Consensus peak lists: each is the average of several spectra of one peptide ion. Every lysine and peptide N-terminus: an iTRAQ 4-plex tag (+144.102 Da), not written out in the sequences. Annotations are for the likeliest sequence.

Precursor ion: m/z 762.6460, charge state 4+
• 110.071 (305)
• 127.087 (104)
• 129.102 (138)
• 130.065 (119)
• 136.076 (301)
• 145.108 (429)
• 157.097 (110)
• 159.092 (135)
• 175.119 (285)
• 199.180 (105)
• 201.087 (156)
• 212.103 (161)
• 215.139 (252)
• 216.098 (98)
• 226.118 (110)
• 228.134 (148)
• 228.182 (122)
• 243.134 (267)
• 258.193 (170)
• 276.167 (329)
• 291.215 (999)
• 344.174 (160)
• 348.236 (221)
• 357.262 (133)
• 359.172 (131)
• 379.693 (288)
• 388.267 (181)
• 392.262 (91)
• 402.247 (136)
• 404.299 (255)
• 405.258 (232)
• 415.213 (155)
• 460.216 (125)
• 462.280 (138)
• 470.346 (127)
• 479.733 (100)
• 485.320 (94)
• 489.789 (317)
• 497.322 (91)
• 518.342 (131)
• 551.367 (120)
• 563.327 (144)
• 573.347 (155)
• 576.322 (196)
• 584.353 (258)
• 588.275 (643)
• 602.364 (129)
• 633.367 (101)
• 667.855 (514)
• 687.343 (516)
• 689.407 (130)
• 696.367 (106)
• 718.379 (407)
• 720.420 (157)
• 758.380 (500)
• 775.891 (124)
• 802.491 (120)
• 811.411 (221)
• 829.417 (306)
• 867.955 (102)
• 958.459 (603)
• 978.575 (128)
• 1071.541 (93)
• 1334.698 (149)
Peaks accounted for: y1 (175.119); y2 (276.167); y7 (978.575); y7^2+ (489.789); y11 (1334.698); y11^2+ (667.855); y12^2+ (718.379); y13^2+ (775.891); y14^2+ (811.411); y15^2+ (867.955); b3 (460.216); b4 (588.275); b5 (687.343); b6 (758.380); b7 (829.417); b8 (958.459); b9 (1071.541); intact tag (145.108)
Possible peptides: {"EDAQVAAEILEIADTPSGDKTSLETR": "99%"}
Mods: only the fixed ones

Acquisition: The material is from Plasmodium falciparum. Dissociation method: HCD.